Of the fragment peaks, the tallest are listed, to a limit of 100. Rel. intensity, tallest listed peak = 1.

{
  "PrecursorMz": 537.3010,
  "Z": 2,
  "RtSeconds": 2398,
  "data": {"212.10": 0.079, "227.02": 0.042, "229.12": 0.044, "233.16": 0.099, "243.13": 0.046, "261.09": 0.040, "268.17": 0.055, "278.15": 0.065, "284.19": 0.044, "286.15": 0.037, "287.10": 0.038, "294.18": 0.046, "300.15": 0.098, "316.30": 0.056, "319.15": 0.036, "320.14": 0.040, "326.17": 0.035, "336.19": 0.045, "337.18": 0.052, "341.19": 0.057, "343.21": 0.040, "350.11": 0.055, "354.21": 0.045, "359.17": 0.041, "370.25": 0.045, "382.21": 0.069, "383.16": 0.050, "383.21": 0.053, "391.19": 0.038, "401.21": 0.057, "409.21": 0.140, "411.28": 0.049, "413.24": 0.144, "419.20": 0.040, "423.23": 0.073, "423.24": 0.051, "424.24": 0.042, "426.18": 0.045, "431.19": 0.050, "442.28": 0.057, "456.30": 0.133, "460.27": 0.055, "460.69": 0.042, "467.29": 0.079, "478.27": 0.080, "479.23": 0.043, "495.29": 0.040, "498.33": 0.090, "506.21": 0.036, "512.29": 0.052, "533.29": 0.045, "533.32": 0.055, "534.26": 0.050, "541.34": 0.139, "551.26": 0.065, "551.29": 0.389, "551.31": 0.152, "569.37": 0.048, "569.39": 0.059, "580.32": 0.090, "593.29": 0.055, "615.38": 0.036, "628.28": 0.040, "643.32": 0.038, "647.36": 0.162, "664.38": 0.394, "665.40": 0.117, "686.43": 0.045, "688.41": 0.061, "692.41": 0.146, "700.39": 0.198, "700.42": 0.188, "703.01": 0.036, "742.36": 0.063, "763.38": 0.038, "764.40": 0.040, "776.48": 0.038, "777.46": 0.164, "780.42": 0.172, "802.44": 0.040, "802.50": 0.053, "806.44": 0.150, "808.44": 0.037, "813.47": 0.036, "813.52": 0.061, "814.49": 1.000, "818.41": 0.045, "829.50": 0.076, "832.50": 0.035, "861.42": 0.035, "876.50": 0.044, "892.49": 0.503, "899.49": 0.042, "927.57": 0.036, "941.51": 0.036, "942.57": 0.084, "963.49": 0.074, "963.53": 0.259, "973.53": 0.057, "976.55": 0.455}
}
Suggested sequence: PGLNLGIDFK
How sure: 99%
Lower-ranked matches: none
Modified residues: none; Error: -4.0 ppm; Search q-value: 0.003; Protein match: Protein-export membrane protein SecF (secF, A0A0H3C9F6); Protein positions: 46-55; Taxon: Caulobacter vibrioides; Neutral mass: 1072.587 Da; Order not shown by the fragments: G6-I7, F9-K10
Fragment matches:
b(3) 268.17
y(2) 294.18
a(4) 354.21
b(4) 382.21
y(3)-H2O 391.19
y(3) 409.21
y(8)^2+ 460.27
b(5)-NH3 478.27
b(5) 495.29
b(7) 665.40
y(6) 692.41
b(8) 780.42
y(7) 806.44
y(9) 976.55

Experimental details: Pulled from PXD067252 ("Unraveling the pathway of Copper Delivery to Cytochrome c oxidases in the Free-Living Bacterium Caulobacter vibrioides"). Organism(s): Caulobacter vibrioides NA1000. Experimental condition: strain: NA1000; material: whole cells. Enzymatic digestion was performed using trypsin. Mass spectrometer: timsTOF Pro.